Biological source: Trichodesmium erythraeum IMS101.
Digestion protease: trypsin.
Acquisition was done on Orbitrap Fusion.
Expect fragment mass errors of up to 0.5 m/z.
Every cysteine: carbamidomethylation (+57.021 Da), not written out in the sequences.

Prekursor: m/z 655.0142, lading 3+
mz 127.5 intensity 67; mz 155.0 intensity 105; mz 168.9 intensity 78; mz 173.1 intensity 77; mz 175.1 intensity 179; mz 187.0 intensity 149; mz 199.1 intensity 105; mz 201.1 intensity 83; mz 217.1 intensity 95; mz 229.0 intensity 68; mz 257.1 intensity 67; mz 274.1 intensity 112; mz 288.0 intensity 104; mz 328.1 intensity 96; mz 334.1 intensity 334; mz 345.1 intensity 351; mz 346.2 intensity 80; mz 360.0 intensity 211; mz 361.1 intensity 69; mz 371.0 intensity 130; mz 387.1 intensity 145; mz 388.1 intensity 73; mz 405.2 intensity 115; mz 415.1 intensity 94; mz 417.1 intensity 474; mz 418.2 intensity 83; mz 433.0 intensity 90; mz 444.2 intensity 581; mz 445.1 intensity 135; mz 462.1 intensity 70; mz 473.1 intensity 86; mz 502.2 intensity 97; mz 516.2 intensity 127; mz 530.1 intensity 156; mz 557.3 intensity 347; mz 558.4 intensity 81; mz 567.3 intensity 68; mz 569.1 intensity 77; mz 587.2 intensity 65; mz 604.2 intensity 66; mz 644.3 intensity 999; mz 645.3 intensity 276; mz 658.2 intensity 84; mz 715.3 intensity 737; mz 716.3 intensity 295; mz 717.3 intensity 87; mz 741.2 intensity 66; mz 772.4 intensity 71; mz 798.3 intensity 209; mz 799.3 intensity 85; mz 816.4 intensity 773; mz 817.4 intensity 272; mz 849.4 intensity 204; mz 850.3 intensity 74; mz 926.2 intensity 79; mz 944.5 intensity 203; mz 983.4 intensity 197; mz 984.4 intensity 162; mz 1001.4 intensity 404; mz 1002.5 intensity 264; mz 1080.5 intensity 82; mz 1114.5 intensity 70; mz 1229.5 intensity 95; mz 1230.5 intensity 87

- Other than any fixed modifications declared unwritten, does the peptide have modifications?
  No, nothing to report.

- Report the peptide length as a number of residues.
  Peptide length = 19 residues.

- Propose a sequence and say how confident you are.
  {"EGFVGPFDLGQTASLVAVR": "near certain, 99%"}

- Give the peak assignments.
  b2-H2O: 168.9
y3++: 173.1
y1: 175.1
b2: 187.0
b4++: 217.1
y2-NH3: 257.1
y2: 274.1
y3-NH3: 328.1
b3: 334.1
y3: 345.1
a4: 405.2
b4-H2O: 415.1
b4: 433.0
y4: 444.2
y4 M+1: 445.1
a5: 462.1
y5: 557.3
y5 M+1: 558.4
b6-H2O: 569.1
b6: 587.2
y6: 644.3
y6 M+1: 645.3
y7: 715.3
y7 M+1: 716.3
y8-H2O: 798.3
y8-H2O M+1: 799.3
y8: 816.4
y8 M+1: 817.4
b8: 849.4
b8 M+1: 850.3
y9: 944.5
y10-H2O: 983.4
y10: 1001.4
y10 M+1: 1002.5
y11: 1114.5
y12: 1229.5

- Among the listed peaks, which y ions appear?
  y1, y2, y3, y4, y5, y6, y7, y8, y9, y10, y11 and y12.